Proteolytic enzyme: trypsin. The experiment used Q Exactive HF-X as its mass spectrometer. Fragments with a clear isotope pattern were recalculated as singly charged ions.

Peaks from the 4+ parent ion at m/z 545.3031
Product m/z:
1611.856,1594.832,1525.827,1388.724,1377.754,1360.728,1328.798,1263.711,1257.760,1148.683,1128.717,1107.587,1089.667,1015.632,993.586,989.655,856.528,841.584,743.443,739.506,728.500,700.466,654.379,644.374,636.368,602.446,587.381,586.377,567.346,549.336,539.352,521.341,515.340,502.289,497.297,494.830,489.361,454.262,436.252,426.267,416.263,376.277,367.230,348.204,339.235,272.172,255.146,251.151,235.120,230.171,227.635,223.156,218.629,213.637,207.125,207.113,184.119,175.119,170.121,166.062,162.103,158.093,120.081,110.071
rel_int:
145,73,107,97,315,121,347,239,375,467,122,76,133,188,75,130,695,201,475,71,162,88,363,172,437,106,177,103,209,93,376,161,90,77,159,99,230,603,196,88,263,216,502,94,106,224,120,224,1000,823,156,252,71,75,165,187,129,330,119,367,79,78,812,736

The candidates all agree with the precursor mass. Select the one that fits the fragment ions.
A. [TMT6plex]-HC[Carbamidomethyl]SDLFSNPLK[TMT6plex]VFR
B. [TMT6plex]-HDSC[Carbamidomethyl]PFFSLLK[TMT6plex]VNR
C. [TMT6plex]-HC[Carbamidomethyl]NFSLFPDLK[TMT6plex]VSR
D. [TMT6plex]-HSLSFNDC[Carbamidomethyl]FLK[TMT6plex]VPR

D; [TMT6plex]-HSLSFNDC[Carbamidomethyl]FLK[TMT6plex]VPR. How many b and y ions match? 4 for A, 3 for B, 3 for C and 15 for D.

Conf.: 99%
Fragment ions:
- 110.07: Imm-H
- 120.08: Imm-F
- 158.09: y1-NH3
- 175.12: y1
- 184.12: b1^2+
- 218.63: b2-H2O^2+
- 227.64: b2^2+
- 230.17: tag ion
- 255.15: y2-NH3
- 272.17: y2
- 339.24: a1
- 367.23: b1
- 426.27: a2
- 436.25: b2-H2O
- 454.26: b2
- 494.83: y6^2+
- 539.35: a3
- 549.34: b3-H2O
- 567.35: b3
- 636.37: b4-H2O
- 654.38: b4
- 728.50: y4
- 841.58: y5
- 1148.68: y7
- 1263.71: y8
- 1360.73: y9-NH3
- 1377.75: y9
- 1594.83: y11-NH3
- 1611.86: y11